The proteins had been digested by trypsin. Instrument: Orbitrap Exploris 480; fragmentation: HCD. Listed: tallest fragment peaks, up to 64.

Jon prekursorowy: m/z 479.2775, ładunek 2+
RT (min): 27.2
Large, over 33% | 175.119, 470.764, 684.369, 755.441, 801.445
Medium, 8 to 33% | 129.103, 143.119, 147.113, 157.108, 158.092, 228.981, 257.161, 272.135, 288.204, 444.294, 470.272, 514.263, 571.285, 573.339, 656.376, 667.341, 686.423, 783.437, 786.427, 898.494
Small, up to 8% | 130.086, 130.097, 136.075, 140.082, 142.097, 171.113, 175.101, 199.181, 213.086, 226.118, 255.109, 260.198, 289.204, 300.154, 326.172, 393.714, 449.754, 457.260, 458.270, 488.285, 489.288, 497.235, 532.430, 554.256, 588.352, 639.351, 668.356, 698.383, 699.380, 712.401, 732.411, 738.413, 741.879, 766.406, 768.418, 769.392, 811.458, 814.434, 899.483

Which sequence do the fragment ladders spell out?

In neutral form, the 2+ precursor at m/z 479.2775 has a mass of 956.540 Da.

y series from the C-terminal end, starting value H2O + H+ (19.018):
y1 175.119: +156.101 = R
y? 444.294: +269.175 = possibly L/I + R
y? 573.339: +129.045 = E
y? 686.423: +113.084 = L/I
y? 801.445: +115.022 = D
Mass difference, last y ion to MH+: 156.10 = R

Beginning at a proton (1.007), read the b ions from the N-terminus:
b2 272.135: +271.128 = possibly D + R
b4 514.263: +242.128 = possibly E + L/I, or K + N
b5 571.285: +57.022 = G
b6 684.369: +113.084 = L/I
b7 783.437: +99.068 = V
The whole peptide (MH+ - H2O) lies 156.10 above the last b ion, matching R

With a calculated mass of 956.540 Da, RDLEGLVR is the matched peptide. Caveat: nothing in these steps tells L from I.

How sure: 99%
Fragment annotation: y1+ = 175.119 | y4+ = 444.294 | y5+ = 573.339 | y6+ = 686.423 | y7+ = 801.445 | b2+ = 272.135 | b4+ = 514.263 | b5+ = 571.285 | b6+ = 684.369 | b7+ = 783.437 | y1-H2O+ = 157.108 | y1-NH3+ = 158.092 | y2-NH3+ = 257.161 | b2-NH3+ = 255.109 | b4-NH3+ = 497.235 | b5-NH3+ = 554.256 | b6-NH3+ = 667.341 | b7-NH3+ = 766.406 | a6+ = 656.376 | a7+ = 755.441 | prec-H2O++ = 470.272 | prec-NH3++ = 470.764 | int(GL-CO) = 143.119 | int(GL) = 171.113 | int(LEG) = 300.154